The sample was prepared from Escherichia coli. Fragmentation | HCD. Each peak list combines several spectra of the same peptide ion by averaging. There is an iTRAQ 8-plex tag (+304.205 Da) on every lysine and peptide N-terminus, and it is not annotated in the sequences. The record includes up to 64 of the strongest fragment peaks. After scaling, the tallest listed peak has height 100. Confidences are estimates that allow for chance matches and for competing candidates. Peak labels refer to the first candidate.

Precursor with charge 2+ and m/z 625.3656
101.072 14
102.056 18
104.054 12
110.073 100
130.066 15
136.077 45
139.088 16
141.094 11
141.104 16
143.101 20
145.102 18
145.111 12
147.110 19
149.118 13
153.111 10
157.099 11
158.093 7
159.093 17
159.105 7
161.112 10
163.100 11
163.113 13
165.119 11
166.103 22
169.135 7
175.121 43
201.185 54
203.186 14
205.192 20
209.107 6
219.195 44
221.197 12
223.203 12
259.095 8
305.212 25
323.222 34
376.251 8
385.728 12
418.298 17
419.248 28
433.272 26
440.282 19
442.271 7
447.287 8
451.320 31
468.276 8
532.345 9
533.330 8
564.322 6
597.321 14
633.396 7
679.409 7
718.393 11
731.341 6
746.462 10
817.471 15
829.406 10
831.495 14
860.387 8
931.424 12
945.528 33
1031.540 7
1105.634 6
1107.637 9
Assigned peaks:
175.121  y1
419.248  y3
718.393  y6
817.471  y7
433.272  b1
532.345  b2
831.495  b5
158.093  y1-NH3
101.072  immonium Q
104.054  immonium M
305.212  cleaved tag
Hits:
- QVIADMLR - almost certain
Mods: only the fixed ones
Share of listed intensity explained: 19%
Protein match: tRNA-cytidine(32) 2-sulfurtransferase (ttcA, P76055)
Protein positions: 222-229